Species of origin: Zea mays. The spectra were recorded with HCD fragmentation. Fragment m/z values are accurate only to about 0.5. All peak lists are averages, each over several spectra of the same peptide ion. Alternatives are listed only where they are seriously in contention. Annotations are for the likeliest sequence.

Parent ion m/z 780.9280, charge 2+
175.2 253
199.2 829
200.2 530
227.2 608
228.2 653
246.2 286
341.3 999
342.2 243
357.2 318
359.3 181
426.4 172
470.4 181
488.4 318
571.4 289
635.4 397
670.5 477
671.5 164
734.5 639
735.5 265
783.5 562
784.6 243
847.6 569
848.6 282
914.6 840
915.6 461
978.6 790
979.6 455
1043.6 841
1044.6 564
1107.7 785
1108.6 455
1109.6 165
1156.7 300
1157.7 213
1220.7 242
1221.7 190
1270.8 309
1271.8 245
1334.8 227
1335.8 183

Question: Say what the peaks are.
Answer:
- y1+, 175.2
- y2+, 246.2
- y3+, 359.3
- y4+, 488.4
- y5+, 635.4
- y6+, 734.5
- y7+, 847.6
- y8+, 978.6
- y9+, 1107.7
- y10+, 1220.7
- y11+, 1334.8
- b2+, 227.2
- b3+, 341.3
- y2-H2O+, 228.2
- y4-H2O+, 470.4
- a2+, 199.2
- a4+, 426.4
- y6+ iso1, 735.5
- y7+ iso1, 848.6
- y8+ iso1, 979.6
- y9+ iso1, 1108.6
- y10+ iso1, 1221.7
- y11+ iso1, 1335.8

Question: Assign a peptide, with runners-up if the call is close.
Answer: {"LLNLEMLVM(ox)EIAR": "confident, 99%"}

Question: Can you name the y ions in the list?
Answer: y1, y2, y3, y4, y5, y6, y7, y8, y9, y10 and y11.